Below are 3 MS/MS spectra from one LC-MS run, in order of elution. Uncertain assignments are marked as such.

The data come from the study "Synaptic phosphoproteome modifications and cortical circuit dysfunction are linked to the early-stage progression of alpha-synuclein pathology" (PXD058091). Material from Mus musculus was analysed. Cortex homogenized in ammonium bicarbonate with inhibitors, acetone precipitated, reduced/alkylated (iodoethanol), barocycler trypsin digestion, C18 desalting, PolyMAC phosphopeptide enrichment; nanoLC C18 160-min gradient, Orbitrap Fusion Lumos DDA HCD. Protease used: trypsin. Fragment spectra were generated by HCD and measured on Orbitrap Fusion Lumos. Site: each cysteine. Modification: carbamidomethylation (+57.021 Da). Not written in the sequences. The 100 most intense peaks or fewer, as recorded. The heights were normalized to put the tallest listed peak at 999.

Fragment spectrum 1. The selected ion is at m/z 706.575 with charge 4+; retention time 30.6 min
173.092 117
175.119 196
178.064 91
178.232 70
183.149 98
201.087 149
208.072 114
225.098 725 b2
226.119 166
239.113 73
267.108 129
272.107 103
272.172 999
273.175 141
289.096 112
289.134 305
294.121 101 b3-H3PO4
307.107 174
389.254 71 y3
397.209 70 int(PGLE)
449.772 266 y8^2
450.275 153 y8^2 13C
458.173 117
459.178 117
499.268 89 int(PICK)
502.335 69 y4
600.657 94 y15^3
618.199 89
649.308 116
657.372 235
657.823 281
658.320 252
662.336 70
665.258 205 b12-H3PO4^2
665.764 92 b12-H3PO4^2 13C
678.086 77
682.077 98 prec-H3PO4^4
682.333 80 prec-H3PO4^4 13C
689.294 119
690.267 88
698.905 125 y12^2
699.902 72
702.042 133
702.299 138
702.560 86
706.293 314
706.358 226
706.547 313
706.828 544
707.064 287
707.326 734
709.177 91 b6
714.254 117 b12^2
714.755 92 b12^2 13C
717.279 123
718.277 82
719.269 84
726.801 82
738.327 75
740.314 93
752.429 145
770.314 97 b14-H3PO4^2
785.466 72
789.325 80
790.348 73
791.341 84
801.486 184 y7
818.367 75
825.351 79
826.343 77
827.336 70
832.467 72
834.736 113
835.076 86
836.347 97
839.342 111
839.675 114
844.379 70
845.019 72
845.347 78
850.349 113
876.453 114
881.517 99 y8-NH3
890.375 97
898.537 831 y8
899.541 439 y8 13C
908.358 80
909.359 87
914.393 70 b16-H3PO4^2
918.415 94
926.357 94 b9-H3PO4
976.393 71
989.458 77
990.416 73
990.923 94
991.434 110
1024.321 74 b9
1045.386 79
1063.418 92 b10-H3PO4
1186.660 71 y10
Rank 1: SHS[Phospho]DSDLSDHHEPICKPGLELNKK
Probability correct: 55%
Lower-ranked matches: SHSDS[Phospho]DLSDHHEPICKPGLELNKK 30%; SHSDSDLS[Phospho]DHHEPICKPGLELNKK 15%
These differ only in where the modification sits.
From protein: Protein phosphatase Slingshot homolog 2 (Ssh2, Q5SW75)
Protein positions: 459-482

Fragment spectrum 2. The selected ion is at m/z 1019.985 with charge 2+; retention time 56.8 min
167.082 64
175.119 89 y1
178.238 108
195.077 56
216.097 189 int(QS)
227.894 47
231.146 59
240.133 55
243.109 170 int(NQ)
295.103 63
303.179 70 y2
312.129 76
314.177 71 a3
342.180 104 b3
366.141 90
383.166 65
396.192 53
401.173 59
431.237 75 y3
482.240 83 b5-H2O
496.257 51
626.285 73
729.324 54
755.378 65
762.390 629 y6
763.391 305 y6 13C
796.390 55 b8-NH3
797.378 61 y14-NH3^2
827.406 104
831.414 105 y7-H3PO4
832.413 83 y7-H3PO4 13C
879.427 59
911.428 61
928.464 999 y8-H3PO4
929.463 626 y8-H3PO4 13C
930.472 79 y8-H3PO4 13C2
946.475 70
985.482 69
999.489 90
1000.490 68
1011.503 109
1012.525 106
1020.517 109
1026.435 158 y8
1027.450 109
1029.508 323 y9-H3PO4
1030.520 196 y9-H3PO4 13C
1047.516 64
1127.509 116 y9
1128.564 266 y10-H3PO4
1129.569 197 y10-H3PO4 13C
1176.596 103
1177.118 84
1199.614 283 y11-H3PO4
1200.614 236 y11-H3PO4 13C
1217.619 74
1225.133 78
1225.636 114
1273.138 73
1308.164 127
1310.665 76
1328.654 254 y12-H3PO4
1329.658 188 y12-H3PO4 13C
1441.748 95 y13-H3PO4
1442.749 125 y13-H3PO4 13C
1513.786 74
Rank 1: VNQSALEAVTPS[Phospho]PSFQQR
Probability correct: 98%
PTMs: phosphorylation on S12
Backbone bonds with an ion: 7 of 17
From protein: DCC-interacting protein 13-alpha (Appl1, Q8K3H0)
Protein positions: 390-407

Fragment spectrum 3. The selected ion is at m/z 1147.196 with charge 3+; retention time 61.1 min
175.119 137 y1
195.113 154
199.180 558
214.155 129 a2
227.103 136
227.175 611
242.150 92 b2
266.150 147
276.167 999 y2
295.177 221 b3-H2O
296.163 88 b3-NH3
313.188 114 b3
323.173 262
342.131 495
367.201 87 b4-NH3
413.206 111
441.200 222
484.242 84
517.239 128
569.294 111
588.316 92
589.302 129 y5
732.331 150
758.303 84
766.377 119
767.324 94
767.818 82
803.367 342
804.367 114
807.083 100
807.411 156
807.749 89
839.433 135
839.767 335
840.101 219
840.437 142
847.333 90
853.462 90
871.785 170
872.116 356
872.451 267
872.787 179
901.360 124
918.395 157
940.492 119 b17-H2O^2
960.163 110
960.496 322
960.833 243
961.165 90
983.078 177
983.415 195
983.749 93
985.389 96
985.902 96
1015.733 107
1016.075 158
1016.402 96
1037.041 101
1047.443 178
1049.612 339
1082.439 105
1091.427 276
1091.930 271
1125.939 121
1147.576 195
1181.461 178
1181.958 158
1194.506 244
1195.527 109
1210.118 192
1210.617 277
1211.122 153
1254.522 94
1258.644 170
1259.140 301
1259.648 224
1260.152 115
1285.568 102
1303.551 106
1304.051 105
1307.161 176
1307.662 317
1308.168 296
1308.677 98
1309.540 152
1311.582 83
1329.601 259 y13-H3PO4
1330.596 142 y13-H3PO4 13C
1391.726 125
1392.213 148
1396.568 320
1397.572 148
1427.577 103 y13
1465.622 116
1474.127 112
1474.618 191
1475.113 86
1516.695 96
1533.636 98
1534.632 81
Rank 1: QLAALTLEDEEEVKKEADPGETS[Phospho]SEAPSETR
Probability correct: 25%
Lower-ranked matches: QLAALTLEDEEEVKKEADPGETSS[Phospho]EAPSETR 20%; QLAALTLEDEEEVKKEADPGET[Phospho]SSEAPSETR 15%
These differ only in where the modification sits.